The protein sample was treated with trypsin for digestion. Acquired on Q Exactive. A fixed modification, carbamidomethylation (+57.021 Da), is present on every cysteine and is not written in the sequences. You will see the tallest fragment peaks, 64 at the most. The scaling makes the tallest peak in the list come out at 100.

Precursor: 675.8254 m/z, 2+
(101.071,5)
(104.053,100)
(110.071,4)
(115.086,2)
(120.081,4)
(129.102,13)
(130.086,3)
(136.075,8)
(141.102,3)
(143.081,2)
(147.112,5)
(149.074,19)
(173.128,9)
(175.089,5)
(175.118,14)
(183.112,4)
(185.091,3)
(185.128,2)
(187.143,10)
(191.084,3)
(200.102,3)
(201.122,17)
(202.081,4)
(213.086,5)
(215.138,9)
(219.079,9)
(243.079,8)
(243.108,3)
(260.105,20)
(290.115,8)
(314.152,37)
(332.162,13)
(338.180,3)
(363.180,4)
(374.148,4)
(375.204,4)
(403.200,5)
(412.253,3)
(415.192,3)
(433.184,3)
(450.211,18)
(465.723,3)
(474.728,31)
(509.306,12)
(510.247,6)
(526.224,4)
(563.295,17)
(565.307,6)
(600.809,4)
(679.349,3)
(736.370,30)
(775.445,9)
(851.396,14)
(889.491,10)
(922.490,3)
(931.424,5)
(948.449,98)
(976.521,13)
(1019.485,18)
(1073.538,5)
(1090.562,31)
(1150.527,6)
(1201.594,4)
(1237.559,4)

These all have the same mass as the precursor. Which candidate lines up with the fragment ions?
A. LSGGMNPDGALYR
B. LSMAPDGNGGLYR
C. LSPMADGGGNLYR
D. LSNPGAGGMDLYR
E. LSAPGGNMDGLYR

Best fit: B

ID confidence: 0.99
Fragment matches:
104.053 → imm. M
948.449 → y(9)+
314.152 → b(3)-H2O+
474.728 → y(9)++
736.370 → y(7)+
1019.485 → y(10)+
201.122 → b(2)+
851.396 → y(8)+
175.118 → y(1)+
332.162 → b(3)+
173.128 → a(2)+
219.079 → SM internal
290.115 → SMA internal
136.075 → imm. Y
565.307 → y(5)+
510.247 → y(10)++
1150.527 → y(11)+
403.200 → b(4)+
213.086 → PD internal
931.424 → y(9)-NH3+
183.112 → b(2)-H2O+
375.204 → a(4)+
1237.559 → y(12)+
465.723 → y(9)-H2O++
191.084 → SM-CO internal
185.091 → PD-CO internal
679.349 → y(6)+
338.180 → y(2)+
Likely interfering peptide: MQNSNVLISGMR (2+), giving b(2)+ 260.105, y(3)+ 363.180, b(3)+ 374.148, y(4)+ 450.211, y(5)+ 563.295, y(7)+ 775.445, y(8)+ 889.491, y(9)+ 976.521, y(10)+ 1090.562